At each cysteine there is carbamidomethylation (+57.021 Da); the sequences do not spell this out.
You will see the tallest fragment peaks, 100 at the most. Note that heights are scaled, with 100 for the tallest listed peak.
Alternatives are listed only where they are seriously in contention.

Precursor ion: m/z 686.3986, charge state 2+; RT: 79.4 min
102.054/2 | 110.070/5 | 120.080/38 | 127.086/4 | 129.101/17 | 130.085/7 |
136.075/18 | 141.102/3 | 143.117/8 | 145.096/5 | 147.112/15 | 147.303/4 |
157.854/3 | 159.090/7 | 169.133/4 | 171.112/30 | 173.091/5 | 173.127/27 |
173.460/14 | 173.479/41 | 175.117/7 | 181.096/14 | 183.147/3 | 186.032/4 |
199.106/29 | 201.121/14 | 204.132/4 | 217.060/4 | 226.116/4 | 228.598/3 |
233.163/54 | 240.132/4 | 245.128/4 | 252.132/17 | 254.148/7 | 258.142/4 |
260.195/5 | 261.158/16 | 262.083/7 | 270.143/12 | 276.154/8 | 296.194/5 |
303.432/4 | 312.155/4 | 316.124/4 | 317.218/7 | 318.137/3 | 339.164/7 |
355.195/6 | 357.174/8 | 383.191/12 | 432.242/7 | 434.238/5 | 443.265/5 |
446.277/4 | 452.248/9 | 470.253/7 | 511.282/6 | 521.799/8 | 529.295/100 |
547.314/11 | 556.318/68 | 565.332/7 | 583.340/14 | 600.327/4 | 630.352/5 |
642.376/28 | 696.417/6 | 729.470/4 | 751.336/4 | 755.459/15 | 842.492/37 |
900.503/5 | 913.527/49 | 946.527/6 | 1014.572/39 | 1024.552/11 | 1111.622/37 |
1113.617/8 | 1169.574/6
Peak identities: immonium E (102.054) | immonium F (120.080) | y1-H2O (129.101) | y1-NH3 (130.085) | internal TA-CO (145.096) | y1 (147.112) | internal PT-CO (171.112) | internal TA (173.091) | internal SL-CO (173.127) | internal PT-H2O (181.096) | internal PT (199.106) | internal SL (201.121) | a2 (233.163) | internal FP (245.128) | internal PTA-H2O (252.132) | internal PGV (254.148) | y2-H2O (258.142) | b2 (261.158) | internal PTA (270.143) | y2 (276.154) | internal PTAS (357.174) | internal PGVE (383.191) | y4 (432.242) | y5-H2O (511.282) | y5 (529.295) | y11-H2O++ (547.314) | y11++ (556.318) | internal PTASLL (583.340) | y6 (642.376) | y7 (755.459) | y8 (842.492) | y9 (913.527) | y10 (1014.572) | y11 (1111.622)
What it could be:
* LFPTASLLPGVEK: 0.99
Theoretical neutral mass: 1370.7810 Da
Precursor mass error: +1.2 ppm
Matched intensity: 72%
Cleavages seen: 10 of 12
Source protein: Pseudouridine-5'-phosphatase (ROHU_013675, A0A498L319)
Position in protein: 67-79
Species: Labeo rohita
Measured neutral mass: 1370.783 Da
Residues the ladder does not order: L1-F2, G10-V11

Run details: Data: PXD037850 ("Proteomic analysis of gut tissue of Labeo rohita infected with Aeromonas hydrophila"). Sample origin: Labeo rohita. Protease used: trypsin. Fragmentation by HCD; spectra measured on Orbitrap Fusion.